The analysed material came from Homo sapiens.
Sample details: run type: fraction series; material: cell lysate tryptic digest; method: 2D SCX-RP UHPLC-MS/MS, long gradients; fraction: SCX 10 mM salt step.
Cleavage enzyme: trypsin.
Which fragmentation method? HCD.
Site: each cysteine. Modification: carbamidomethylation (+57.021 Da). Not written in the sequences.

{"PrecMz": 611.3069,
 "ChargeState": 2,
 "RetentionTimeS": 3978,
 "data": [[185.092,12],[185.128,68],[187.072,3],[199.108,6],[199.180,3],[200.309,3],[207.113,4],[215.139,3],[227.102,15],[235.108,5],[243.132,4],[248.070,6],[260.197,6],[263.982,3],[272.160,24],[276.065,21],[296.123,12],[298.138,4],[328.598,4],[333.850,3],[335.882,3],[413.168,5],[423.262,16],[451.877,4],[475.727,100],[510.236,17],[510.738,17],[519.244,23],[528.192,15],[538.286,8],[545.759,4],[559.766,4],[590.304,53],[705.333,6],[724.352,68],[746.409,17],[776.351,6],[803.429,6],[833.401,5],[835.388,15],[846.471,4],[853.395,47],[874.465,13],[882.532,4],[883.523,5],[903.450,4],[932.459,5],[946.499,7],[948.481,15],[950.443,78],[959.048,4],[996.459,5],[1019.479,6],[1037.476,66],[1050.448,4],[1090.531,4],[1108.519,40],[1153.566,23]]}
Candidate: IASPEGQ(deam)DYLK, probability 99%
Modifications: deamidation on Q7
Theoretical neutral mass: 1220.5925 Da
Error: +5.5 ppm
Intensity explained: 70%
Bond coverage: 8 of 10
Taxon: Homo sapiens
Peak assignments: SP internal 185.092, b(2) 185.128, EG internal 187.072, PE-CO internal 199.108, PE internal 227.102, y(2) 260.197, b(3) 272.160, PEGQ(deam) internal 413.168, y(3) 423.262, y(8) 2+ 475.727, y(9)-H2O 2+ 510.236, y(9)-H2O 2+ M+1 510.738, y(9) 2+ 519.244, PEGQ(deam)D internal 528.192, y(4) 538.286, y(10)-H2O 2+ 545.759, y(6) 724.352, y(7)-H2O 835.388, y(7) 853.395, y(8) 950.443, y(9) 1037.476, y(10) 1108.519